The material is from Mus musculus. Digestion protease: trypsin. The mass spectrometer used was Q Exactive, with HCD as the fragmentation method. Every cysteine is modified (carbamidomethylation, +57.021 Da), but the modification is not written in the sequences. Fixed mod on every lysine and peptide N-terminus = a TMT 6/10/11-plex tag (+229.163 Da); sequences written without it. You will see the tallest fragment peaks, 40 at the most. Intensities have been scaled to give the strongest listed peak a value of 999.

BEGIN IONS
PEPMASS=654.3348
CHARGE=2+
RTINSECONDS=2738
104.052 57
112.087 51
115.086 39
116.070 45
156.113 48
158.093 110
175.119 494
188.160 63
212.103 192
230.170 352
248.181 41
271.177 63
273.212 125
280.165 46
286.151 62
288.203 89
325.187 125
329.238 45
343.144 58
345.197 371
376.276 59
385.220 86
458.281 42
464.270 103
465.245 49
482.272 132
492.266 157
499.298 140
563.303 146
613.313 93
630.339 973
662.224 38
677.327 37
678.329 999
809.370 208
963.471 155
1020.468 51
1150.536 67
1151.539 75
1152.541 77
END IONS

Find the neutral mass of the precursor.
The value is 1306.655 Da, the product of (m/z − 1.00728) and 2.

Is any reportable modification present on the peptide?
Nope.

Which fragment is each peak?
m/z 175.119: y1
m/z 288.203: y2
m/z 499.298: y4
m/z 630.339: y5
m/z 963.471: y8
m/z 345.197: b1
m/z 492.266: b2
m/z 563.303: b3
m/z 678.329: b4
m/z 809.370: b5
m/z 1020.468: b7
m/z 158.093: y1-NH3
m/z 271.177: y2-NH3
m/z 385.220: y3-NH3
m/z 482.272: y4-NH3
m/z 613.313: y5-NH3
m/z 464.270: a2
m/z 212.103: internal PN
m/z 325.187: internal PNL
m/z 343.144: internal MPN
m/z 104.052: immonium M
m/z 112.087: immonium R-NH3
m/z 230.170: whole tag

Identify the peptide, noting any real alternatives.
DFADMPNLR
Estimated confidence: very strong
Close rivals: n/a